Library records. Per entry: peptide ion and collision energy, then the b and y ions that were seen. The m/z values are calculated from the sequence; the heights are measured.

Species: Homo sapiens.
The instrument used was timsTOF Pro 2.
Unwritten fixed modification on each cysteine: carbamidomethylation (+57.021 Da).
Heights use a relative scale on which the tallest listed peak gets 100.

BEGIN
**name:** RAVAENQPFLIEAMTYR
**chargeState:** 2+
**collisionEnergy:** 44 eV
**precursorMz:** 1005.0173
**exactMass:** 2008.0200
m/z,I,annotation
570.270,100,y4
996.518,76,y8
770.350,67,y6
641.308,59,y5
883.434,57,y7
1570.805,51,b14
1368.727,45,b12
1013.516,44,b9
1239.684,36,b11
1368.698,32,y11
1126.600,20,b10
END

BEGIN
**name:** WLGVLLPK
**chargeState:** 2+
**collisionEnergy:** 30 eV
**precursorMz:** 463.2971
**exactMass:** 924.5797
m/z,I,annotation
739.508,100,y7
626.424,42,y6
244.166,32,y2
470.334,31,y4
357.192,24,b3
682.429,21,b6
300.171,20,b2
456.261,17,b4
357.250,15,y3
569.402,13,y5
569.345,12,b5
END

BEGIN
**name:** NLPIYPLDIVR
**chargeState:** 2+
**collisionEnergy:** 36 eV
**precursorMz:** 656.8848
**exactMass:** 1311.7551
m/z,I,annotation
875.499,100,y7
712.435,89,y6
601.334,56,b5
1085.635,47,y9
988.583,47,y8
1039.582,39,b9
387.271,38,y3
615.382,36,y5
698.387,31,b6
502.298,19,y4
438.271,18,b4
325.187,14,b3
END

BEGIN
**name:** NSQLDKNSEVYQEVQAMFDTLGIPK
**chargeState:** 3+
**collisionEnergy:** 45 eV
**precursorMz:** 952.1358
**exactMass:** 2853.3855
m/z,I,annotation
330.141,100,b3
768.352,91,b13(2+)
508.736,81,b9(2+)
1021.539,80,y9
1115.533,69,b10
357.250,67,y3
443.225,65,b4
444.215,62,b8(2+)
610.821,60,y11(2+)
703.831,60,b12(2+)
527.355,57,y5
414.271,54,y4
558.270,52,b10(2+)
244.166,52,y2
686.347,52,b6
639.802,51,b11(2+)
1319.703,49,y12
917.434,46,b16(2+)
890.498,42,y8
1263.133,38,y22(2+)
628.403,37,y6
881.916,36,b15(2+)
1092.576,36,y10
1278.596,35,b11
558.252,34,b5
1220.634,34,y11
800.390,30,b7
1448.745,29,y13
1306.121,28,b23(2+)
1016.464,28,b9
1164.526,28,b20(2+)
1406.655,25,b12
1206.591,24,y21(2+)
743.430,20,y7
984.493,19,y17(2+)
1535.697,14,b13
END

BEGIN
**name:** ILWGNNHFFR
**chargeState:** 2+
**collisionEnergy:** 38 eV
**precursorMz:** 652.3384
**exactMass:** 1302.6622
m/z,I,annotation
891.422,100,y7
322.187,73,y2
1077.501,70,y8
413.255,38,b3
469.256,37,y3
606.315,35,y4
1190.585,28,y9
834.401,26,y6
720.358,20,y5
1129.558,20,b9
835.421,12,b7
470.276,12,b4
982.489,10,b8
END

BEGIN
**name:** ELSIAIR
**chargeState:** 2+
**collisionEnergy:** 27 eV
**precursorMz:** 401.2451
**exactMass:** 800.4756
m/z,I,annotation
559.356,100,y5
359.240,49,y3
472.324,28,y4
288.203,25,y2
243.134,22,b2
672.440,16,y6
END

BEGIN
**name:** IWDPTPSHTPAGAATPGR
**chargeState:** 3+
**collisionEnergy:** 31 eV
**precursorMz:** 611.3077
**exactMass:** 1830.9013
m/z,I,annotation
610.313,100,y13(2+)
709.363,93,y15(2+)
766.876,80,y16(2+)
859.916,59,y17(2+)
666.323,53,b13(2+)
415.198,49,b3
629.337,38,y7
898.474,37,y10
797.426,37,y9
1219.618,19,y13
END

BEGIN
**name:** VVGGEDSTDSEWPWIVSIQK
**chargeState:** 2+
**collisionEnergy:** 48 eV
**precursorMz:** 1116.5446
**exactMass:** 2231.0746
m/z,I,annotation
970.572,100,y8
687.440,90,y6
388.255,80,y3
1156.651,73,y9
475.287,69,y4
574.356,61,y5
745.336,55,b8
1262.517,48,b12
860.363,28,b9
1658.733,10,b15
END